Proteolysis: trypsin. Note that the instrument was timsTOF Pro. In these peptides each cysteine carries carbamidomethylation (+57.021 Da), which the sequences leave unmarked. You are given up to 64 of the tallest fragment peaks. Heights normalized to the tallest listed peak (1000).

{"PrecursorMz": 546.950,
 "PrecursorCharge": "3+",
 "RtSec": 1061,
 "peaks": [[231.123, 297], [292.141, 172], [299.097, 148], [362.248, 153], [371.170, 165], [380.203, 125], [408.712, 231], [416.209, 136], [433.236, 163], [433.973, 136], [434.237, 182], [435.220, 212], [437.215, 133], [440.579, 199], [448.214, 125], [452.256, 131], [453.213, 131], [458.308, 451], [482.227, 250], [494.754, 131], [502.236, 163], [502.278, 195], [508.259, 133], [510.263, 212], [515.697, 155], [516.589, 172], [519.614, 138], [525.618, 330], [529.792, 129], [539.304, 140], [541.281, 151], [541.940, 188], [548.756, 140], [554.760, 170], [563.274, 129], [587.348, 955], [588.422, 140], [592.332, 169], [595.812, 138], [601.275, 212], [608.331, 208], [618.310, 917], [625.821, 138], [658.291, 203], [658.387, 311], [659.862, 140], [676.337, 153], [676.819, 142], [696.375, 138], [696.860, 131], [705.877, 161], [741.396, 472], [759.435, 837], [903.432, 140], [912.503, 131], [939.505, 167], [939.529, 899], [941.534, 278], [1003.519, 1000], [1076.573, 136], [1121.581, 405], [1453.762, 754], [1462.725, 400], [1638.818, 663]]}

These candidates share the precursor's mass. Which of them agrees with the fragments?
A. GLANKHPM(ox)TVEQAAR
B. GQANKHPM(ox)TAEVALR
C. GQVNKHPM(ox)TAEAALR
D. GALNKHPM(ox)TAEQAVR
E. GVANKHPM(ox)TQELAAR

B, peptide GQANKHPM(ox)TAEVALR.

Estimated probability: 0.99
Matched peaks:
  371.170 b4
  380.203 NKH internal
  458.308 y4
  482.227 b5-NH3
  525.618 precursor-CH4SO 3+
  541.281 precursor-NH3 3+
  587.348 y5
  618.310 b6-H2O
  658.387 y6
  676.337 b13 2+
  759.435 y7
  939.529 y9-CH4SO
  1003.519 y9
  1453.762 y13